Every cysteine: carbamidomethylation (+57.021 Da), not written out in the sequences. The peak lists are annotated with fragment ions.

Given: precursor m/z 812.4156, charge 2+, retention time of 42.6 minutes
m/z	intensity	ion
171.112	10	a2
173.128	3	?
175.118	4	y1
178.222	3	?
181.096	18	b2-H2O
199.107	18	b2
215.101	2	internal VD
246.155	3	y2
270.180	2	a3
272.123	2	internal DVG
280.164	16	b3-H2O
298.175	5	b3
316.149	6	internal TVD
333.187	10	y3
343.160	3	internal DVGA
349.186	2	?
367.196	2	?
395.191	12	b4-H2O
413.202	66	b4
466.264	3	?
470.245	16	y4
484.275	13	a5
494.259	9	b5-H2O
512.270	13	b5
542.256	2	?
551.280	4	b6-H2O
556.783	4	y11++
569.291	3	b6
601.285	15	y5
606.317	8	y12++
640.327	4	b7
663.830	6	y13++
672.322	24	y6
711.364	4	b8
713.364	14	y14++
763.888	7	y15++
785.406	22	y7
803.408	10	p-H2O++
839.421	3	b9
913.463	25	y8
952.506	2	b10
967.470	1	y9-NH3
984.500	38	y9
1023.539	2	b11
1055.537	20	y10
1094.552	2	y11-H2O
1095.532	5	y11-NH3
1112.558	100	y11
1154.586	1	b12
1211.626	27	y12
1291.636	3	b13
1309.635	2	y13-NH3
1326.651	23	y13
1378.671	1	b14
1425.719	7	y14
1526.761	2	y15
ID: PTVDVGAAQLAMHSAR [0.99]
Mods: none
Formula: C68H114N22O22S
Error: -2.0 ppm
Bond coverage: 15 of 15
Observed mass: 1622.817 Da

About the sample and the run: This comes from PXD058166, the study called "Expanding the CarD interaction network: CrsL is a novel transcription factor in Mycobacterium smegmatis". Organism(s): Mycolicibacterium smegmatis. Sample details: material: cells; genotype: ApeB-FLAG; treatment: anhydrotetracycline induction; dose: 10 ng/mL anhydrotetracycline; time: stationary phase (24 h); medium: Middlebrook 7H9 with 0.2% glycerol and 0.05% Tween 80; extract: anti-FLAG immunoprecipitation eluate. The proteins were cleaved with trypsin. Data were collected with HCD fragmentation on Orbitrap Fusion Lumos.